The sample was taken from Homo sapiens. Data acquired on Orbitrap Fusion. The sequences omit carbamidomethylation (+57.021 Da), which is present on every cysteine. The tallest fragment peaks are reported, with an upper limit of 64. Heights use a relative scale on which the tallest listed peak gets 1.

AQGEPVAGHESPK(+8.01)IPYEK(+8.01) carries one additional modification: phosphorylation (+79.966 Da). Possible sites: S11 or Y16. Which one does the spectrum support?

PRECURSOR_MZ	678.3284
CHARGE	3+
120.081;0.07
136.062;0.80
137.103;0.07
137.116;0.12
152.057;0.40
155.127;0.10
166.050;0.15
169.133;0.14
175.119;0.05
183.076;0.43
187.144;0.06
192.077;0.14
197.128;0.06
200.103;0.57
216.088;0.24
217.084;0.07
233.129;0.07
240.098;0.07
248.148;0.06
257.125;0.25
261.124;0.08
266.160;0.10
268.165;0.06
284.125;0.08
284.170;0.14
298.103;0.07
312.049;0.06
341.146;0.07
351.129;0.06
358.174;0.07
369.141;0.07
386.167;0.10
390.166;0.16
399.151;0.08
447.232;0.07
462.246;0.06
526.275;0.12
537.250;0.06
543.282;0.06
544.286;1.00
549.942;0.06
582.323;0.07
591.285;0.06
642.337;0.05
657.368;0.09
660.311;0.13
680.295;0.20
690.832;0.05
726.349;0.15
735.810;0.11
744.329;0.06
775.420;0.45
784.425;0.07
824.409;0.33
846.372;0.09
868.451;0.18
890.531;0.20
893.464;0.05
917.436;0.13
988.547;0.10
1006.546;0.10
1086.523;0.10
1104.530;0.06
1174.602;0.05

With the modification at S11, the peptide reads AQGEPVAGHES(+79.97)PK(+8.01)IPYEK(+8.01). S11, not Y16, is consistent with y4 at 544.286, y5 at 657.368 and y7 at 890.531.

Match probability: 0.99
Peak identities: 137.12 (y1-18) | 155.13 (y1) | 169.13 (int(PV-28)) | 183.08 (b2-17) | 197.13 (int(PV)) | 200.10 (b2) | 233.13 (int(PY-28)) | 240.10 (b3-17) | 257.13 (b3) | 261.12 (int(PY)) | 266.16 (y2-18) | 268.17 (int(PVA)) | 284.13 (int(GEP)) | 284.17 (y2) | 358.17 (a4) | 369.14 (b4-17) | 386.17 (b4) | 390.17 (int(PYE)) | 447.23 (y3) | 462.25 (int(PVAGH)) | 526.28 (y4-18) | 544.29 (y4) | 591.29 (int(PVAGHE)) | 657.37 (y5) | 680.30 (b13-17^2) | 690.83 (y11^2) | 726.35 (y12^2) | 775.42 (y14-98^2) | 824.41 (y14^2) | 868.45 (y16-98^2) | 890.53 (y7) | 917.44 (y16^2)